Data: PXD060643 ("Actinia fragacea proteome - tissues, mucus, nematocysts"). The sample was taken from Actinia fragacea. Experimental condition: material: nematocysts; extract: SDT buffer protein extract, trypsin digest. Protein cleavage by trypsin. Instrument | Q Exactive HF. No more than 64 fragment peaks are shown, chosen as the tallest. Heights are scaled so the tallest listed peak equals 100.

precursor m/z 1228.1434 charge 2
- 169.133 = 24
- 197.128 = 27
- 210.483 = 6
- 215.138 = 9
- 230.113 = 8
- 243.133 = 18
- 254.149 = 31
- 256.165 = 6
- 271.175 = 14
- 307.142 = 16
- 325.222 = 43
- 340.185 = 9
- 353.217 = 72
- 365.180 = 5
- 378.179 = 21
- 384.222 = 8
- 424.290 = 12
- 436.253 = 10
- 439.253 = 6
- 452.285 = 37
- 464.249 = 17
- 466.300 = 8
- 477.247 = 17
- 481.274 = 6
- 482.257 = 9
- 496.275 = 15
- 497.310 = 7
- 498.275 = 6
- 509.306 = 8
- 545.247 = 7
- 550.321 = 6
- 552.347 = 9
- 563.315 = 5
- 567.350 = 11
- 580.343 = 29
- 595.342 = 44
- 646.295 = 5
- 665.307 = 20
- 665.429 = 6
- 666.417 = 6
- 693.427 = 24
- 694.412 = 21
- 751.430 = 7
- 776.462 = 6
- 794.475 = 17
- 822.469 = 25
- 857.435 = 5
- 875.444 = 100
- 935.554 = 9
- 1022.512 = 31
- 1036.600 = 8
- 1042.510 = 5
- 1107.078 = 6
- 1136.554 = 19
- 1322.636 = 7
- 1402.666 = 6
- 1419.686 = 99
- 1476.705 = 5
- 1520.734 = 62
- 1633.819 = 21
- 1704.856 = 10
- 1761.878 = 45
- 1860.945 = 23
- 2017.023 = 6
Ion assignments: 307.14 is y2 +C[Carbamidomethyl]K; 378.18 is y3 +A; 477.25 is y4 +V; 665.31 is y6 +GM; 875.44 is y8 +PL; 1022.51 is y9 +F; 1136.55 is y10 +N; 1322.64 is y11 +W; 1419.69 is y12 +P; 1520.73 is y13 +T; 1633.82 is y14 +I; 1704.86 is y15 +A; 1761.88 is y16 +G; 1860.95 is y17 +V; 2017.02 is y19 +GV; 1107.08 is y21^2+ +PV; 243.13 is b2 +LE; 340.19 is b3 +P; 439.25 is b4 +V; 496.28 is b5 +G; 595.34 is b6 +V; 694.41 is b7 +V; 751.43 is b8 +G; 822.47 is b9 +A; 935.55 is b10 +I; 1036.60 is b11 +T; 1402.67 is y12-NH3; 215.14 is a2; 567.35 is a6; 666.42 is a7; 794.48 is a9; 169.13 is int. PV-CO; 197.13 is int. PV; 254.15 is int. PVG; 256.17 is int. VGV; 353.22 is int. PVGV; 452.29 is int. PVGVV; 498.28 is int. PLGMV; 509.31 is int. PVGVVG; 545.25 is int. PWNF
Candidate: LEPVGVVGAITPWNFPLGMVAC[Carbamidomethyl]K
How sure: 0.99
Modifications: carbamidomethylation on C22 | Molecular formula: C114H179N27O29S2 | Calculated mass: 2454.2803 Da | Error: -3.3 ppm | Bond coverage: 18 of 22 | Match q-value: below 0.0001 | From protein: Retinal dehydrogenase 1-like (LOC116308659, A0A6P8J5M4) | Protein positions: 151-173 | Neutral mass: 2454.272 Da | Order taken from the database: L1-E2, P16-L17, G18-M19, C22-K23